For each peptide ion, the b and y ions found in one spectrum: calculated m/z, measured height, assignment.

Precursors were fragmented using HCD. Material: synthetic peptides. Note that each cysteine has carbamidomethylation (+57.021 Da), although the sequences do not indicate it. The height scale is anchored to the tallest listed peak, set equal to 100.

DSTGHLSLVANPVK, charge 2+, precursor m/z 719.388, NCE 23
'147.11': 24 (y1); '203.07': 3 (b2); '246.18': 3 (y2); '343.23': 75 (y3); '361.14': 2 (b4); '455.74': 2 (b9++); '457.28': 27 (y4); '491.25': 4 (b10++); '498.19': 65 (b5); '528.31': 40 (y5)
'539.32': 48 (y10++); '548.28': 23 (b11++); '567.84': 40 (y11++); '596.80': 25 (b12++); '611.28': 86 (b6); '618.36': 57 (y12++); '627.38': 30 (y6); '646.34': 8 (b13++); '661.88': 79 (y13++); '698.31': 26 (b7)
'740.47': 27 (y7); '811.39': 20 (b8); '827.50': 100 (y8); '910.46': 29 (b9); '940.58': 61 (y9); '981.50': 24 (b10); '1095.54': 61 (b11); '1134.66': 9 (y11); '1235.71': 2 (y12); '1291.66': 14 (b13)

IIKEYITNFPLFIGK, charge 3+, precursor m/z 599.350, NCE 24
'147.11': 6 (y1); '204.13': 11 (y2); '227.18': 29 (b2); '317.22': 4 (y3); '337.72': 37 (y6++); '411.25': 11 (y7++); '431.26': 8 (b7++); '464.29': 6 (y4); '488.28': 12 (b8++); '518.79': 7 (y9++)
'561.81': 16 (b9++); '577.37': 9 (y5); '610.34': 7 (b10++); '647.38': 7 (b5); '674.42': 100 (y6); '721.39': 8 (y12++); '760.46': 11 (b6); '785.44': 24 (y13++); '821.49': 19 (y7); '841.98': 11 (y14++)
'861.51': 5 (b7); '935.53': 12 (y8); '975.55': 18 (b8); '1036.58': 7 (y9); '1122.62': 5 (b9)

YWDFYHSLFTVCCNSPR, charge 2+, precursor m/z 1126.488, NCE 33
'175.12': 3 (y1); '272.17': 12 (y2); '350.15': 16 (b2); '359.20': 9 (y3); '465.18': 58 (b3); '612.25': 15 (b4); '633.28': 9 (y5); '730.34': 22 (b11++); '739.34': 33 (y12++); '775.31': 9 (b5)
'793.31': 31 (y6); '820.87': 4 (y13++); '892.38': 21 (y7); '894.40': 10 (y14++); '912.37': 14 (b6); '951.92': 15 (y15++); '993.42': 46 (y8); '999.40': 10 (b7); '1112.48': 5 (b8); '1140.49': 57 (y9)
'1253.58': 46 (y10); '1259.55': 3 (b9); '1340.61': 100 (y11); '1477.67': 47 (y12); '1640.73': 9 (y13)